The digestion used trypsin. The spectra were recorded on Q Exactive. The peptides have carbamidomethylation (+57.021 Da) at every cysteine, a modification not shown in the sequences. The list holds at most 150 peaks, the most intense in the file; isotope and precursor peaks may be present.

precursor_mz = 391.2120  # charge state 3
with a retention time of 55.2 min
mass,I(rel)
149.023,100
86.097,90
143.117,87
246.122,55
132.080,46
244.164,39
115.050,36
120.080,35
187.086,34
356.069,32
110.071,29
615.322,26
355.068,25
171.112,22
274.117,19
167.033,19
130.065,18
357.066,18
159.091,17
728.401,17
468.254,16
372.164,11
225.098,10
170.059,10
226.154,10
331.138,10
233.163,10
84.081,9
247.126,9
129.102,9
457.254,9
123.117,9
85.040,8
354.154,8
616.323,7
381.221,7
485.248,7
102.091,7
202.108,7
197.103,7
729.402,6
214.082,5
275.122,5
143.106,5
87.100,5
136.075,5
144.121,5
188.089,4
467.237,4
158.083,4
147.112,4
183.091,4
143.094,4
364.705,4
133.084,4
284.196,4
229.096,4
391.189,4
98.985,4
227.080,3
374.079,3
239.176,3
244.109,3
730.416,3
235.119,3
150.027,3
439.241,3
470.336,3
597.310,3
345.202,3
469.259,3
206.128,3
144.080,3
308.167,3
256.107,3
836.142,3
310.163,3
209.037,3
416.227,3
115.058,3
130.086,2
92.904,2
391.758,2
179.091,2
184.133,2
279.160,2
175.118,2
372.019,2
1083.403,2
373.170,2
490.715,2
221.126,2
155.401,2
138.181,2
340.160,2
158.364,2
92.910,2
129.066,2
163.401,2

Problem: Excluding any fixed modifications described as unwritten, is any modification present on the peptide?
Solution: Modifications to report: none.

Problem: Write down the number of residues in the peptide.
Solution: It contains 10 residues.

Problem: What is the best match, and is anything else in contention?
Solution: SWGILFSHPK
Conf.: high
Other candidates: none

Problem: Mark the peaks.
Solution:
| m/z | ion |
|---|---|
| 86.097 | Imm-L/I |
| 246.122 | a2 |
| 244.164 | y2 |
| 120.080 | Imm-F |
| 110.071 | Imm-H |
| 615.322 | y5 |
| 274.117 | b2 |
| 159.091 | Imm-W |
| 728.401 | y6 |
| 468.254 | y4 |
| 372.164 | internal FSH |
| 226.154 | y2-H2O |
| 331.138 | b3 |
| 84.081 | Imm-K-NH3 |
| 247.126 | a2 13C |
| 129.102 | y1-H2O |
| 354.154 | internal FSH-H2O |
| 616.323 | y5 13C |
| 381.221 | y3 |
| 485.248 | internal LFSH |
| 729.402 | y6 13C |
| 275.122 | b2 13C |
| 87.100 | Imm-L/I 13C |
| 147.112 | y1 |
| 364.705 | y6++ |
| 284.196 | internal GIL |
| 597.310 | y5-H2O |
| 469.259 | y4 13C |
| 308.167 | y5++ |
| 256.107 | b2-H2O |
| 130.086 | y1-NH3 |
| 373.170 | internal FSH 13C |